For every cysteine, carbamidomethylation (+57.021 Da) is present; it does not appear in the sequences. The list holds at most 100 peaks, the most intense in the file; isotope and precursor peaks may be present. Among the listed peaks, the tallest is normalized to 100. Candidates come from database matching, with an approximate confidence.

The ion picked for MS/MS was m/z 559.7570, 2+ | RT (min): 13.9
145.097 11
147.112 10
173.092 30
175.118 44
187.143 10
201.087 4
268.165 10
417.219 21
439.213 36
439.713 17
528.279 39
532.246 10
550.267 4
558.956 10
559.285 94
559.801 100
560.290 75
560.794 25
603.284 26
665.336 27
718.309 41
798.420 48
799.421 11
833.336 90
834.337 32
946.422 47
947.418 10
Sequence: ATLDDADQNR (almost certain)
Mods: none | Formula: C43H71N15O20 | Precursor error: -0.5 ppm | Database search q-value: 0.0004 | Observed mass: 1117.499 Da | Order taken from the database: A1-T2, Q8-N9
Ion assignments:
175.118: y1 +R
417.219: y3 +QN
532.246: y4 +D
603.284: y5 +A
718.309: y6 +D
833.336: y7 +D
946.422: y8 +L
173.092: b2 +AT
268.165: b3-H2O
145.097: a2
834.337: y7 M+1
947.418: y8 M+1

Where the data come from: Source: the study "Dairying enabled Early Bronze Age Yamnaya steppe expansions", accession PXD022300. The sample: organism: Homo sapiens; material: dental calculus (ancient). Digestion of the proteins employed trypsin. Recorded on Q Exactive HF.